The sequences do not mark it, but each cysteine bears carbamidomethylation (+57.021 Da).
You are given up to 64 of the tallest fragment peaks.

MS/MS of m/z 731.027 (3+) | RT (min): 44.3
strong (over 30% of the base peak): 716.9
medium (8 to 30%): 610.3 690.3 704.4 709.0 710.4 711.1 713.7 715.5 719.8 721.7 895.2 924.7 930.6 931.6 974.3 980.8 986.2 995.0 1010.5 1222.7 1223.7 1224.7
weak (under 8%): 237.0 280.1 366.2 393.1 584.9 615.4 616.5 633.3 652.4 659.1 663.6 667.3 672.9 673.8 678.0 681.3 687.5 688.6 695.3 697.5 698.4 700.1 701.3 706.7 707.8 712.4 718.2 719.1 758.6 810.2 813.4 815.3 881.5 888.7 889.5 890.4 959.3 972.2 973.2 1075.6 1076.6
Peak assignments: 633.3 = y6 | 881.5 = y8 +TF | 1010.5 = y9 +E | 584.9 = y11^2 +AS | 690.3 = y13^2 +PL | 758.6 = y14^2 +H | 895.2 = y16^2 +CL | 959.3 = y17^2 +K | 813.4 = b6 | 615.4 = y6-H2O
Possible sequences:
- [Carbamyl]-CAKCLHPLASETFVSKDGK (prob. 45%)
- CAK[Carbamyl]CLHPLASETFVSKDGK (prob. 45%)
From protein: Four and a half LIM domains protein 1 (Fhl1, P97447)
Protein positions: 68-86
Species: Mus musculus

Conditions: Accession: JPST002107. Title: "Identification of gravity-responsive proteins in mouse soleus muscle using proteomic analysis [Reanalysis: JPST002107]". Sampled organism(s): Mus musculus. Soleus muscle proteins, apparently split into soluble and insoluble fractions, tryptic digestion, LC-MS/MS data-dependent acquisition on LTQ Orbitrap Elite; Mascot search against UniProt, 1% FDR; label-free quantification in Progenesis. The digest was prepared with trypsin. Peptides were fragmented with CID and the spectra were recorded on LTQ Orbitrap Elite. Fragments were measured at unit resolution, so match them within 0.5 m/z.